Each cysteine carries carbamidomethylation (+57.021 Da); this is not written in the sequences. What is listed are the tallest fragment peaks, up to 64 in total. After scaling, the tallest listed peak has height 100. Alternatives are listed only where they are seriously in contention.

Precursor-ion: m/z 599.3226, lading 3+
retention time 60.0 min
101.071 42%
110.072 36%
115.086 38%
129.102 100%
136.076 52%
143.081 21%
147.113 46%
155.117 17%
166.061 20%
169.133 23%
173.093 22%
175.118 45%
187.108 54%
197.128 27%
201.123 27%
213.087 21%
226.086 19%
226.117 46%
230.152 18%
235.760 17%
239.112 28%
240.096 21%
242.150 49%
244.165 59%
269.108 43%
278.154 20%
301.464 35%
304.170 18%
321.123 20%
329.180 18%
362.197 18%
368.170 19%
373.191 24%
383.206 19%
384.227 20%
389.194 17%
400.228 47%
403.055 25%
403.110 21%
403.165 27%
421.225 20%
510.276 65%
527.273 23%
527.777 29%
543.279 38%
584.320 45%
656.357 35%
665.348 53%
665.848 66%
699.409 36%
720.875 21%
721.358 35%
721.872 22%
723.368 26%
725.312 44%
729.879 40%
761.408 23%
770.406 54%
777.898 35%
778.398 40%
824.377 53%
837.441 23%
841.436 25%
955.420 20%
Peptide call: KAEVDLNAQQTPVGTPK
Confidence: 99%
Modified residues: none
Chemical formula: C77H130N22O27
Theoretical neutral mass: 1794.9476 Da
Precursor mass error: -0.9 ppm
Bonds covered: 8 of 16
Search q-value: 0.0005
Protein: Paralemmin-1 (PALM, Q2MJV8)
Protein positions: 132-148
Precursor neutral mass: 1794.946 Da
Order taken from the database: K1-E3, V4-D5, T11-T15
Peak assignments: imm. Q (101.071); y1-H2O (129.102); y1 (147.113); y5-H2O²⁺ (242.150); y2 (244.165); b3 (329.180); y4-H2O (384.227); b8²⁺ (421.225); b5 (543.279); b6 (656.357); y7 (699.409); b7 (770.406); b8 (841.436)
Looks chimeric with: AAVMVYDDANK, 2+, precursor 598.78. Ions: b2 (143.081); b4 (373.191); y6 (725.312); y7 (824.377); y8 (955.420)

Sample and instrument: The biological material was derived from Sus scrofa domesticus. The proteins were cleaved with trypsin. The peptide ions were fragmented by HCD; the mass spectrometer was Q Exactive HF.